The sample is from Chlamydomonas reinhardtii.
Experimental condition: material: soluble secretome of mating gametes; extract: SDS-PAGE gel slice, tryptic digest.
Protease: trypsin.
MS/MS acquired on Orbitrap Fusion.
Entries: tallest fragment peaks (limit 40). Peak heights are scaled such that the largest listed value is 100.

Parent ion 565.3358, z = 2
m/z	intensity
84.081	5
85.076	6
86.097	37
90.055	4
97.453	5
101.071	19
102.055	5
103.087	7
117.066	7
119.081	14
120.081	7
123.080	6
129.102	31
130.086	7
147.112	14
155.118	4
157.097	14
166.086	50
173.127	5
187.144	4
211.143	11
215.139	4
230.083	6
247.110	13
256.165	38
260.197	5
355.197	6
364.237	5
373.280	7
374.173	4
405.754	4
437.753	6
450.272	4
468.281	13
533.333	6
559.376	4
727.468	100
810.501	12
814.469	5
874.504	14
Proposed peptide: GVVM[+15.9949]PASVLLK
Est. probability: 99%
Chemical formula: C51H92N12O14S; Error: -0.5 ppm; Explained intensity: 66%; Protein match: glycerophosphodiester phosphodiesterase (CHLRE_03g203600v5, A0A2K3DZ66); Location: 376-386; Species: Chlamydomonas reinhardtii; Precursor neutral mass: 1128.657 Da
Peak labels:
84.081	5	Imm-K-NH3
85.076	6	?
86.097	37	Imm-L/I
90.055	4	?
97.453	5	?
101.071	19	?
102.055	5	?
103.087	7	?
117.066	7	?
119.081	14	?
120.081	7	?
123.080	6	?
129.102	31	a2
130.086	7	y1-NH3
147.112	14	y1
155.118	4	?
157.097	14	b2
166.086	50	?
173.127	5	?
187.144	4	?
211.143	11	?
215.139	4	?
230.083	6	?
247.110	13	int(VM[+15.9949])
256.165	38	b3
260.197	5	y2
355.197	6	int(PASV)
364.237	5	y7²⁺
373.280	7	y3
374.173	4	?
405.754	4	y8-CH4SO²⁺
437.753	6	y8²⁺
450.272	4	?
468.281	13	int(PASVL)
533.333	6	precursor-CH4SO²⁺
559.376	4	y5
727.468	100	y7
810.501	12	y8-CH4SO
814.469	5	?
874.504	14	y8